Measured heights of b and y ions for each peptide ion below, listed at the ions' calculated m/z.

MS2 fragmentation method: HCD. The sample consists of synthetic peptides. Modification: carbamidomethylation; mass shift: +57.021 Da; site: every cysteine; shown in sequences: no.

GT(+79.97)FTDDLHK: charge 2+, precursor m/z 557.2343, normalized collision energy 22
147.113   370 "y1"
239.043   190 "b2"
284.172   200 "y2"
397.256   340 "y3"
438.217   789 "y7(2+)"
487.159   80 "b4"
512.283   260 "y4"
528.724   50 "y8(2+)"
627.310   350 "y5"
728.357   999 "y6"
875.426   460 "y7"
967.356   180 "b8"

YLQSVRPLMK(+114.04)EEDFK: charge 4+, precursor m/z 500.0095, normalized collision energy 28
147.113   260 "y1"
277.155   320 "b2"
294.181   689 "y2"
374.211   20 "b6(2+)"
405.213   70 "b3"
409.208   90 "y3"
455.219   70 "y6(2+)"
479.279   50 "b8(2+)"
530.277   50 "b12(3+)"
531.608   100 "y12(3+)"
538.251   100 "y4"
544.800   30 "b9(2+)"
568.619   999 "b13(3+)"
574.294   200 "y13(3+)"
611.989   80 "y14(3+)"
625.808   70 "y9(2+)"
667.293   250 "y5"
703.858   60 "y10(2+)"
753.393   110 "y11(2+)"
796.909   500 "y12(2+)"
852.425   110 "b13(2+)"
860.938   90 "y13(2+)"
909.431   80 "y6"

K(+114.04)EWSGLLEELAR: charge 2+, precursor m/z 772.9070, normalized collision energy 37
175.119   140 "y1"
246.156   60 "y2"
359.240   80 "y3"
372.188   180 "b2"
488.283   130 "y4"
558.267   100 "b3"
617.325   130 "y5"
730.409   200 "y6"
843.493   90 "y7"
900.515   480 "y8"
987.547   699 "y9"
1173.626   999 "y10"
1302.669   290 "y11"

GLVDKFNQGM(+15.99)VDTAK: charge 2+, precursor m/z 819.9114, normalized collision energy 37
147.113   619 "y1"
171.113   999 "b2"
218.150   529 "y2"
270.181   220 "b3"
319.198   679 "y3"
385.208   130 "b4"
434.225   480 "y4"
533.293   240 "y5"
627.811   80 "y11(2+)"
660.372   240 "b6"
737.350   270 "y7"
774.414   80 "b7"
959.495   90 "b9"
979.451   190 "y9"
1126.520   260 "y10"

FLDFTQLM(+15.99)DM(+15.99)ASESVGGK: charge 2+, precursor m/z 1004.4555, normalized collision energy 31
147.113   110 "y1"
204.134   120 "y2"
261.156   999 "y3"
360.224   220 "y4"
376.187   749 "b3"
441.205   20 "y9(2+)"
447.256   380 "y5"
523.255   70 "b4"
576.299   150 "y6"
624.303   120 "b5"
628.779   20 "y12(2+)"
663.331   270 "y7"
692.808   30 "y13(2+)"
734.368   290 "y8"
743.332   30 "y14(2+)"
752.361   110 "b6"
816.866   30 "y15(2+)"
865.445   90 "b7"
881.403   140 "y9"
996.430   330 "y10"
1012.481   20 "b8"
1127.508   20 "b9"
1143.466   340 "y11"
1256.550   330 "y12"
1384.608   80 "y13"
1485.656   120 "y14"

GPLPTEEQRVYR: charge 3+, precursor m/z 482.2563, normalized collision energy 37
155.081   490 "b2"
175.119   150 "y1"
268.166   30 "b3"
338.182   40 "y2"
361.209   140 "y5(2+)"
425.730   80 "y6(2+)"
437.251   50 "y3"
490.251   60 "y7(2+)"
540.775   210 "y8(2+)"
589.302   999 "y9(2+)"
645.844   140 "y10(2+)"
721.410   10 "y5"
1080.543   10 "y8"

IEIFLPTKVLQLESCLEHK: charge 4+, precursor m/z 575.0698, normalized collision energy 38
147.113   140 "y1"
243.134   999 "b2"
284.172   470 "y2"
356.218   110 "b3"
387.184   60 "y6(2+)"
413.214   90 "y3"
503.286   110 "b4"
526.298   110 "y4"
561.303   120 "y14(3+)"
686.329   120 "y5"
742.401   180 "y12(2+)"
773.361   539 "y6"
792.924   110 "y13(2+)"
841.451   599 "y14(2+)"
897.993   180 "y15(2+)"
902.404   430 "y7"
971.527   110 "y16(2+)"
1015.488   380 "y8"
1041.634   80 "b9"
1143.546   210 "y9"
1256.630   430 "y10"
1355.699   170 "y11"
1681.894   50 "y14"

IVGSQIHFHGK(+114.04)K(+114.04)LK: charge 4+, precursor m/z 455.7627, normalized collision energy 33
147.113   140 "y1"
213.160   130 "b2"
260.197   90 "y2"
372.740   40 "y4(2+)"
401.251   40 "y5(2+)"
408.232   30 "y8(3+)"
440.239   20 "b11(3+)"
469.780   180 "y6(2+)"
485.272   30 "b5"
502.335   130 "y3"
510.275   20 "b9(2+)"
517.623   240 "y11(3+)"
536.630   370 "y12(3+)"
538.785   80 "b10(2+)"
543.314   320 "y7(2+)"
569.653   40 "y13(3+)"
611.844   999 "y8(2+)"
659.854   40 "b11(2+)"
668.386   599 "y9(2+)"
732.415   180 "y10(2+)"
744.473   110 "y4"
775.931   380 "y11(2+)"
801.494   420 "y5"
804.442   859 "y12(2+)"
938.553   370 "y6"
1076.564   40 "b10"
1085.621   250 "y7"
1222.680   100 "y8"

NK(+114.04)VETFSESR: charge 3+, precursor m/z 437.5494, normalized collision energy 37
175.119   360 "y1"
262.151   699 "y2"
357.188   220 "b2"
391.194   230 "y3"
456.257   120 "b3"
478.226   999 "y4"
585.299   50 "b4"
625.294   210 "y5"
686.347   60 "b5"
726.342   200 "y6"
855.384   80 "y7"

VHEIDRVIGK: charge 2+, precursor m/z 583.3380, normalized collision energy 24
147.113   100 "y1"
204.134   270 "y2"
237.135   759 "b2"
317.218   100 "y3"
366.177   250 "b3"
375.698   20 "b6(2+)"
416.287   20 "y4"
425.233   40 "b7(2+)"
479.261   60 "b4"
481.775   200 "b8(2+)"
510.285   60 "b9(2+)"
533.804   929 "y9(2+)"
572.388   170 "y5"
594.288   110 "b5"
687.415   110 "y6"
750.389   30 "b6"
800.499   270 "y7"
849.458   80 "b7"
929.541   999 "y8"
962.542   250 "b8"
1019.563   80 "b9"

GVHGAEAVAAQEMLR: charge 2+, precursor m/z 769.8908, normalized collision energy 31
175.119   120 "y1"
288.203   20 "y2"
294.156   450 "b3"
351.178   210 "b4"
419.243   60 "y3"
422.215   200 "b5"
548.286   40 "y4"
551.257   150 "b6"
622.294   150 "b7"
676.345   70 "y5"
682.835   80 "b14(2+)"
691.846   999 "y13(2+)"
721.363   100 "b8"
741.380   40 "y14(2+)"
747.382   150 "y6"
792.400   50 "b9"
818.419   370 "y7"
863.437   20 "b10"
917.487   210 "y8"
988.524   250 "y9"
1117.567   250 "y10"
1188.604   200 "y11"
1245.626   659 "y12"
1382.685   20 "y13"

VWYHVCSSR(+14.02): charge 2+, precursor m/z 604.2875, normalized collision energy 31
189.135   280 "y1"
286.155   629 "b2"
363.199   70 "y3"
380.182   929 "y6(2+)"
449.218   70 "b3"
461.714   909 "y7(2+)"
523.229   669 "y4"
554.753   460 "y8(2+)"
586.277   280 "b4"
622.298   929 "y5"
685.346   70 "b5"
759.357   879 "y6"
922.420   999 "y7"

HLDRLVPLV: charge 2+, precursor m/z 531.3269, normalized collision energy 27
118.086   50 "y1"
231.170   40 "y2"
251.150   160 "b2"
318.185   10 "b5(2+)"
328.223   689 "y3"
366.177   10 "b3"
367.719   290 "b6(2+)"
416.245   569 "b7(2+)"
427.292   20 "y4"
472.787   779 "b8(2+)"
635.362   50 "b5"
696.477   20 "y6"
734.431   999 "b6"
811.504   220 "y7"
924.588   180 "y8"
944.568   90 "b8"